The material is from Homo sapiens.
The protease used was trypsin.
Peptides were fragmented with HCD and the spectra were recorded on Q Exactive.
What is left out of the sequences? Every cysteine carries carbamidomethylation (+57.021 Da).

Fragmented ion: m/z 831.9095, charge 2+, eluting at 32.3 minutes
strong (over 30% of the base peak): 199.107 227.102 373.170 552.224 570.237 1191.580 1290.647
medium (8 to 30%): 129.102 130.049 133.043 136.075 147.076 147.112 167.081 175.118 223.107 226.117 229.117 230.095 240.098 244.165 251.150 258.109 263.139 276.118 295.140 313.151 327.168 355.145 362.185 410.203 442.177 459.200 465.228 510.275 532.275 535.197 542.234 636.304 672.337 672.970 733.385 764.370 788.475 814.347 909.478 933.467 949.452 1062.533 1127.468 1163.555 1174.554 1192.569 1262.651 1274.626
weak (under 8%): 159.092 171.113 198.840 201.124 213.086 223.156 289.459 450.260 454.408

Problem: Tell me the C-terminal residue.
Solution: Q (glutamine).

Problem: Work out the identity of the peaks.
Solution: [(130.049, "y1-NH3"), (147.076, "y1"), (223.156, "a2"), (251.150, "b2"), (258.109, "y2-H2O"), (276.118, "y2"), (362.185, "b3-H2O"), (373.170, "y3"), (636.304, "b5"), (764.370, "b6"), (949.452, "b8"), (1062.533, "b9"), (1174.554, "b10-NH3"), (1191.580, "b10"), (1262.651, "a11"), (1290.647, "b11")]

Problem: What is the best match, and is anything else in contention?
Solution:
#1 HLEQQQGQLEVPEQ 99%

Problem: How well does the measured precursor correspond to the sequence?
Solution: The expected m/z is 831.9077, making the error +2.1 ppm.

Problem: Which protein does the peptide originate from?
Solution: Involucrin (IVL, P07476), residues 442 to 455.